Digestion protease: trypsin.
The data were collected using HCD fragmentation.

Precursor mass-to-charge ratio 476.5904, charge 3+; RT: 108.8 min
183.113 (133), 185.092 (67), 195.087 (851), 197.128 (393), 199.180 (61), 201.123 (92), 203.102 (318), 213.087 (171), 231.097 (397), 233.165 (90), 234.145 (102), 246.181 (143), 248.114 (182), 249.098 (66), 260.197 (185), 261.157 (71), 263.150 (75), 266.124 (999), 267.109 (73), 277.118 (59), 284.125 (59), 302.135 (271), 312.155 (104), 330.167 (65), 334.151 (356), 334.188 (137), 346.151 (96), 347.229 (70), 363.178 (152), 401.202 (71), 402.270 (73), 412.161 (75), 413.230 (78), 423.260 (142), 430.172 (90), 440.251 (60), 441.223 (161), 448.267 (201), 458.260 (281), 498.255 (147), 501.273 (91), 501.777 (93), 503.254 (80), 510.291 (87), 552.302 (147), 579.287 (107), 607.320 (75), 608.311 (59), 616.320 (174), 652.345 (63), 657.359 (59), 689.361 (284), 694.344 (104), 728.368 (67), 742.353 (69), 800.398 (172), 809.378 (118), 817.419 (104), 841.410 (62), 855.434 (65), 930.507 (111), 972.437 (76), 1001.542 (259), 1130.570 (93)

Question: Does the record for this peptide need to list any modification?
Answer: No, none.

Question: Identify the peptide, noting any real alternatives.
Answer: PVTEALQHEYLK, 99%

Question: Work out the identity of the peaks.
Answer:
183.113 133 ?
185.092 67 ?
195.087 851 ?
197.128 393 b2
199.180 61 ?
201.123 92 ?
203.102 318 ?
213.087 171 ?
231.097 397 ?
233.165 90 ?
234.145 102 ?
246.181 143 ?
248.114 182 ?
249.098 66 ?
260.197 185 y2
261.157 71 ?
263.150 75 ?
266.124 999 ?
267.109 73 ?
277.118 59 ?
284.125 59 int TEA-H2O
302.135 271 int TEA
312.155 104 int VTE-H2O
330.167 65 int VTE
334.151 356 ?
334.188 137 ?
346.151 96 ?
347.229 70 ?
363.178 152 ?
401.202 71 int VTEA
402.270 73 ?
412.161 75 int HEY-H2O
413.230 78 ?
423.260 142 y3
430.172 90 int HEY
440.251 60 ?
441.223 161 ?
448.267 201 ?
458.260 281 ?
498.255 147 b5
501.273 91 y8^2
501.777 93 y8^2 13C
503.254 80 b9^2
510.291 87 ?
552.302 147 y4
579.287 107 ?
607.320 75 ?
608.311 59 ?
616.320 174 y10^2
652.345 63 ?
657.359 59 ?
689.361 284 y5
694.344 104 ?
728.368 67 ?
742.353 69 ?
800.398 172 y6-NH3
809.378 118 ?
817.419 104 y6
841.410 62 ?
855.434 65 ?
930.507 111 y7
972.437 76 ?
1001.542 259 y8
1130.570 93 ?

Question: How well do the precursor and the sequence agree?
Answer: The theoretical value, m/z 476.5892, yields a relative error of +2.6 ppm.

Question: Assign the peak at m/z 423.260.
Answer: m/z 423.260: y3, the last 3 residues (YLK), charge 1+.

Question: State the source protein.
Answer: Branched-chain-amino-acid aminotransferase (ilvE, Q8KC21), residues 277 to 288.